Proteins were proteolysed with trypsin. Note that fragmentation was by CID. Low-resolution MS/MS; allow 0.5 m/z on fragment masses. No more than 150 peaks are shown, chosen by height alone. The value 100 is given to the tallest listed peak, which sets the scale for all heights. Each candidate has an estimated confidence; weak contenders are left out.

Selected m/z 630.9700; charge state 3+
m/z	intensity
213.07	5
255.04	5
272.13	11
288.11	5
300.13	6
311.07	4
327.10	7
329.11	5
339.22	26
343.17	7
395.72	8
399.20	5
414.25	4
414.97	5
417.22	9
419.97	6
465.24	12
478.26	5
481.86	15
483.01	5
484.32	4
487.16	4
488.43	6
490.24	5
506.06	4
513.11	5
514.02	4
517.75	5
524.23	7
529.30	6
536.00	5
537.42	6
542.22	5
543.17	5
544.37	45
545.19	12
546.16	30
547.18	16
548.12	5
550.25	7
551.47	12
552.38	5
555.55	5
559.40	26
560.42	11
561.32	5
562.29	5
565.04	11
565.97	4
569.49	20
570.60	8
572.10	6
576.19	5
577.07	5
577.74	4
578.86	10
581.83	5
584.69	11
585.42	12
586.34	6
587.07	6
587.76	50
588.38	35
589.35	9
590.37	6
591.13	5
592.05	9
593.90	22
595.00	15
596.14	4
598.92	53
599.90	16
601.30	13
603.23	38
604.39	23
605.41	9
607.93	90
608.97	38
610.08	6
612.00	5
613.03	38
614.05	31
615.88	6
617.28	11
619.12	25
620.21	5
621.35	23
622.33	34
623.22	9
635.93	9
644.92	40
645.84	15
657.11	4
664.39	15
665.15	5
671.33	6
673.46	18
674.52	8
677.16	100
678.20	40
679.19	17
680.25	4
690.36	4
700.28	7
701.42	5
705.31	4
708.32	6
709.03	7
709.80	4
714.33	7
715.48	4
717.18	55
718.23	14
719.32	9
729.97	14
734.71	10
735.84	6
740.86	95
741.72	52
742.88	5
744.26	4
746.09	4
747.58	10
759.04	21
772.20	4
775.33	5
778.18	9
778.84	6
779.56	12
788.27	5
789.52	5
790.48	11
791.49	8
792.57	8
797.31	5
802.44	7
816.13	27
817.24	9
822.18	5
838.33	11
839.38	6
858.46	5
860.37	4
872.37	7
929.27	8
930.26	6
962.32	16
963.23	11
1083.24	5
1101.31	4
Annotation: 288.11 -> y2 +LR, 417.22 -> y3 +E, 546.16 -> y4 +E, 677.16 -> y5 +M, 339.22 -> y5(2+), 790.48 -> y6 +I, 395.72 -> y6(2+), 962.32 -> y8 +N[Deamidated]G, 481.86 -> y8(2+), 587.76 -> y10(2+) +PD, 644.92 -> y11(2+) +N, 490.24 -> b4, 603.23 -> b5 +I, 717.18 -> b6 +N, 929.27 -> b8 +PD, 465.24 -> b8(2+), 1101.31 -> b10 +N[Deamidated]G, 551.47 -> b10(2+), 607.93 -> b11(2+) +I, 673.46 -> b12(2+) +M, 664.39 -> b12-18(2+), 678.20 -> y5+i, 718.23 -> b6+i, 930.26 -> b8+i, 963.23 -> y8+i
Leading candidate: KTMEINPDN[Deamidated]GIMEELR
Chance of being right: 95%
Lower-ranked matches: none close
Mods: deamidation on N9; Theoretical neutral mass: 1889.8863 Da; Bond coverage: 9 of 15; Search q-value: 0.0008